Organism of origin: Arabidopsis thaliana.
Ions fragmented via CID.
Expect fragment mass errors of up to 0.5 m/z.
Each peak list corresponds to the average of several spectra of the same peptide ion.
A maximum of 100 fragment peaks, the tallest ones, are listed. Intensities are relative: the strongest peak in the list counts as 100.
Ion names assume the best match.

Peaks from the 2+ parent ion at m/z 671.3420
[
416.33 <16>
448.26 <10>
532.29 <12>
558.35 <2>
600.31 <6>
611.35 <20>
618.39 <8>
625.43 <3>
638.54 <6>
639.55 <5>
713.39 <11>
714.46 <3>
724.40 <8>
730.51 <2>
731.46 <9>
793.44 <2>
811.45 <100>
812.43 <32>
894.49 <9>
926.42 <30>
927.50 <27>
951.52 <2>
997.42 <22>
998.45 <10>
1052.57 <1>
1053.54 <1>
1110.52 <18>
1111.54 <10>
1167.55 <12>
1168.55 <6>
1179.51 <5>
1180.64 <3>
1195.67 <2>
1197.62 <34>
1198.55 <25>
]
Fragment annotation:
448.26: y4+
611.35: y5+ +Y
724.40: y6+ +L
811.45: y7+ +S
926.42: y8+ +D
997.42: y9+ +A
1110.52: y10+ +L
416.33: b3+ +[+144.1021]-SLA
618.39: b5+ +DS
731.46: b6+ +L
894.49: b7+ +Y
951.52: b8+ +G
1052.57: b9+ +T
1167.55: b10+ +D
793.44: y7-H2O+
600.31: b5-H2O+
713.39: b6-H2O+
812.43: y7+ isotope
998.45: y9+ isotope
1053.54: b9+ isotope
1111.54: y10+ isotope
1168.55: b10+ isotope
Peptide matches:
- [+144.1021]-SLADSLYGTDR, very strong
Modified residues: an iTRAQ 4-plex tag on the N-terminus; Source protein: Probable plastid-lipid-associated protein 1, chloroplastic (PAP1, O81439); Position in protein: 97-107; Taxon: Arabidopsis thaliana; Residues the ladder does not order: none